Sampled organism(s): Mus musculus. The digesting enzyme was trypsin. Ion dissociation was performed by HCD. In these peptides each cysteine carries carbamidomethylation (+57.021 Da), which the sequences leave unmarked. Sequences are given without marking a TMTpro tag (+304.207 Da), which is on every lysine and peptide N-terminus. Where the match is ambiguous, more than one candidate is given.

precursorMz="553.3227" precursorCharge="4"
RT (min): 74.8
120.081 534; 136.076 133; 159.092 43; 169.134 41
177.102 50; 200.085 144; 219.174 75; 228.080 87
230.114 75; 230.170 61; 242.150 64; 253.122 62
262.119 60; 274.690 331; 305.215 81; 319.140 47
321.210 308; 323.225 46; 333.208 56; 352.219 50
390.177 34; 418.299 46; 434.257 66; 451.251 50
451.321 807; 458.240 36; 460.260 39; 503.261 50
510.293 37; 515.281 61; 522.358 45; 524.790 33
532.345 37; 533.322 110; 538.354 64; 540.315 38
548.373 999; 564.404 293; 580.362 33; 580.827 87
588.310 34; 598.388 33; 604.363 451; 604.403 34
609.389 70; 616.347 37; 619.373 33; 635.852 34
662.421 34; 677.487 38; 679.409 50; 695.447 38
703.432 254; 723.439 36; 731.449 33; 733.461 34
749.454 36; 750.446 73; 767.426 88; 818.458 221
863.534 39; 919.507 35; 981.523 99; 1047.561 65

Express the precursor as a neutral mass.
2209.262 Da. Working: subtract the proton mass 1.00728 from the m/z, then multiply by 4.

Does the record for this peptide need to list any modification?
Nope.

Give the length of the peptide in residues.
Residue count: 15.

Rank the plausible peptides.
EVAVDTQLAGFNLPK
Est. probability: 99%

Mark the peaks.
y1 451.321 | y2 548.373 | y2²⁺ 274.690 | b1 434.257 | b2 533.322 | b3 604.363 | b4 703.432 | b5 818.458 | b6 919.507 | b7 1047.561 | internal-TQ 230.114 | internal-QL 242.150 | internal-FN 262.119 | internal-GFN 319.140 | internal-AGFN 390.177 | immonium F 120.081 | intact tag 305.215

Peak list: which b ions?
b1, b2, b3, b4, b5, b6 and b7.

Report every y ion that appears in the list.
y1 and y2.